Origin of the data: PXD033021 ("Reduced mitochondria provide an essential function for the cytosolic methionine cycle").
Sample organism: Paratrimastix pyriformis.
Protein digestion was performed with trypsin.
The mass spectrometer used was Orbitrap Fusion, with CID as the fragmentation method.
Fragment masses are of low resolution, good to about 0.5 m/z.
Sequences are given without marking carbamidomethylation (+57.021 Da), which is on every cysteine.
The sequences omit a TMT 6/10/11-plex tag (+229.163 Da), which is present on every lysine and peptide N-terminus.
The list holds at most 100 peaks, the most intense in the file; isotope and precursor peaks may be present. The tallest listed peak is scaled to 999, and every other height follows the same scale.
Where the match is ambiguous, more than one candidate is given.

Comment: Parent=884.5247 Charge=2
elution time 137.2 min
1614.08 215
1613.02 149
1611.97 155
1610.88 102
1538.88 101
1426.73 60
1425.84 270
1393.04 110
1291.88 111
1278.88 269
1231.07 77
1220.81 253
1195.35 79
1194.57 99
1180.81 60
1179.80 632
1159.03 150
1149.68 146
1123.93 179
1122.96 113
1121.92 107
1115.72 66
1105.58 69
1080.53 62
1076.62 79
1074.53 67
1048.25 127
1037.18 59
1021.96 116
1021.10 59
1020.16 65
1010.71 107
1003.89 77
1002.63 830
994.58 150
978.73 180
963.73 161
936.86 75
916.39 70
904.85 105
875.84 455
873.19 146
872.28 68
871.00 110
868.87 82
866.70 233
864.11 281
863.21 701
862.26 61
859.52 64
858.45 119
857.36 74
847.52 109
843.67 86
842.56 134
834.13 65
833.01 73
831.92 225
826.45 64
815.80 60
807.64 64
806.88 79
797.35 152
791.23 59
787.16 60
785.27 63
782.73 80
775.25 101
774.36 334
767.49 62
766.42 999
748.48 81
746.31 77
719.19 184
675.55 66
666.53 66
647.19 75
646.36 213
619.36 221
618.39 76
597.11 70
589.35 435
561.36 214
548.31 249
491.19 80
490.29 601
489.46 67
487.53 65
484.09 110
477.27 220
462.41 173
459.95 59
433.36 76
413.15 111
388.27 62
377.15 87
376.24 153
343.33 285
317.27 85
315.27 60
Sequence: LFVGQLDFAATK
P(correct): 99%
Formula: C78[13C]8H136N16[15N]2O21 | Monoisotopic mass: 1767.0337 Da | Error: +0.7 ppm | Intensity explained: 47% | Protein: Nucleolin S homeolog (PAPYR_8034, A0ABQ8UBH7) | Residues: 458-469 | Order not shown by the fragments: L6-D7
Fragment annotation:
766.42	y5
1002.63	b7
1179.80	y9
490.29	b2
875.84	precursor-H2O 2+
589.35	b3
774.36	b5
343.33	b1
1425.84	y11
548.31	y3
619.36	y4
477.27	y2
561.36	a3
646.36	b4
462.41	a2
376.24	y1
994.58	y7
1149.68	b8
775.25	b5 iso1
748.48	y5-H2O
491.19	b2 iso1
618.39	a4
647.19	b4 iso1
1105.58	y8-NH3
767.49	y5 iso1
315.27	a1
1180.81	y9 iso1
1426.73	y11 iso1